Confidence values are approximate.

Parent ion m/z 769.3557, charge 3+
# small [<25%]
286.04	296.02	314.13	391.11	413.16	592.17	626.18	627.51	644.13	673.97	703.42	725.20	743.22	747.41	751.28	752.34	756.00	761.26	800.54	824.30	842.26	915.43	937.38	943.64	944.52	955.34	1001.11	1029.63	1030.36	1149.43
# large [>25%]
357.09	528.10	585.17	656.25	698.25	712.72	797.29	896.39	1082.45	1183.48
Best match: C[Carbamidomethyl]SGN[Deamidated]GGGDVHQGFQSLLTEVNK via the M+1 peak [uncertain]
Marked peaks:
y6 703.42
y13^2 751.28
y14^2 800.54
y17^2 915.43
y18^2 943.64
y19^2 1001.11
y20^2 1029.63

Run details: The peptides come from proteins digested with trypsin. Fragmentation | CID. Fragment masses are of low resolution, good to about 0.5 m/z.